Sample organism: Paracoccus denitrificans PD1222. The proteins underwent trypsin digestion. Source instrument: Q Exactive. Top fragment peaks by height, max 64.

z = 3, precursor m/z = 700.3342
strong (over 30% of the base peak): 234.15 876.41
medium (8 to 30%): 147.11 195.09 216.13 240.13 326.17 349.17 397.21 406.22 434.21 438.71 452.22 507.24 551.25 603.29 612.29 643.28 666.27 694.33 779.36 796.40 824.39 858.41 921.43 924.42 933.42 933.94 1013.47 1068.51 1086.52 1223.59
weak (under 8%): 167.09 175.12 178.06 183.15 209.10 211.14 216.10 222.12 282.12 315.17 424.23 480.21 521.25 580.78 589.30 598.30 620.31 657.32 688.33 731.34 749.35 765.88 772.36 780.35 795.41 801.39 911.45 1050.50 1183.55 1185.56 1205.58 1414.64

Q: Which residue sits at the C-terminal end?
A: Lysine, written K.

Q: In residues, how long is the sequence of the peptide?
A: Its length is 19 residues.

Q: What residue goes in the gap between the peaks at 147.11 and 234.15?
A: The residue matching the gap of 87.04 is serine (S), residue mass 87.03.

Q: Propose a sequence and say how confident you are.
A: EKGHSVEFTAHPLDAMDSK (prob. 99%)

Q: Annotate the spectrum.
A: 147.11 -> y1+, 234.15 -> y2+, 349.17 -> y3+, 480.21 -> y4+, 551.25 -> y5+, 666.27 -> y6+, 779.36 -> y7+, 876.41 -> y8+, 438.71 -> y8++, 1013.47 -> y9+, 507.24 -> y9++, 1185.56 -> y11+, 731.34 -> y13++, 824.39 -> y15++, 921.43 -> y17++, 657.32 -> y18+++, 315.17 -> b3+, 452.22 -> b4+, 1086.52 -> b10+, 1223.59 -> b11+, 612.29 -> b11++, 933.42 -> b17++, 216.13 -> y2-H2O+, 858.41 -> y8-H2O+, 772.36 -> y14-NH3++, 240.13 -> b2-H2O+, 434.21 -> b4-H2O+, 521.25 -> b5-H2O+, 620.31 -> b6-H2O+, 749.35 -> b7-H2O+, 1068.51 -> b10-H2O+, 1205.58 -> b11-H2O+, 603.29 -> b11-H2O++, 765.88 -> b14-H2O++, 801.39 -> b15-H2O++, 924.42 -> b17-H2O++, 424.23 -> a4+, 694.33 -> precursor-H2O+++, 167.09 -> internal GH-CO, 183.15 -> internal PL-CO, 195.09 -> internal GH, 209.10 -> internal AH, 211.14 -> internal PL, 282.12 -> internal GHS, 326.17 -> internal PLD, 397.21 -> internal PLDA, 643.28 -> internal PLDAMD